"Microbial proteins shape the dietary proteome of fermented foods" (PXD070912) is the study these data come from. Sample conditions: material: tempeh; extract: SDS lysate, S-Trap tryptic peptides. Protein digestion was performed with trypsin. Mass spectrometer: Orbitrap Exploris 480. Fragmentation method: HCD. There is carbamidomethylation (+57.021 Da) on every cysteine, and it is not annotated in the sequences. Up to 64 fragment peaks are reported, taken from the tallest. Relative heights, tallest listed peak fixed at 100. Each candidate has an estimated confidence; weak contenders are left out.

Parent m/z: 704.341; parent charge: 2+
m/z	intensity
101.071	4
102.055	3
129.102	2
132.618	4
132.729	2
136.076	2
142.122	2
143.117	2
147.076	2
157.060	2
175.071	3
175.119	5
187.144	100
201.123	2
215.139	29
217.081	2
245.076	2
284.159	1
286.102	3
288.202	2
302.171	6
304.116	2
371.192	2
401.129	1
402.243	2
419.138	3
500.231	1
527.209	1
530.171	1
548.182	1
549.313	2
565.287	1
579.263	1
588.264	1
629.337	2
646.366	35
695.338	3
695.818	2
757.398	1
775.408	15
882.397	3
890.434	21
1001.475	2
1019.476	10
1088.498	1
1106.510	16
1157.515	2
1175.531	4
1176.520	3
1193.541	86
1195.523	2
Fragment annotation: 102.055 imm. E | 147.076 int. SS-28 | 157.060 int. SS-18 | 175.071 int. SS | 175.119 y1 | 187.144 a2 | 201.123 int. IS | 215.139 b2 | 217.081 int. SE | 245.076 int. ED | 284.159 b3-18 | 286.102 int. SSE-18 | 288.202 y2 | 302.171 b3 | 304.116 int. SSE | 371.192 b4-18 | 402.243 y3 | 419.138 int. SSED | 500.231 b5-18 | 549.313 y4 | 588.264 y10-18(2+) | 629.337 y5-17 | 646.366 y5 | 695.338 prec-18(2+) | 757.398 y6-18 | 775.408 y6 | 890.434 y7 | 1001.475 y8-18 | 1019.476 y8 | 1088.498 y9-18 | 1106.510 y9 | 1175.531 y10-18 | 1176.520 y10-17 | 1193.541 y10
Ranking:
1. TISSEDEPFNLR (firm, 99%)
PTMs: none; Calculated mass: 1406.6678 Da; Share of listed intensity explained: 92%; Cleavages seen: 10 of 11; Measured neutral mass: 1406.667 Da; Order taken from the database: T1-I2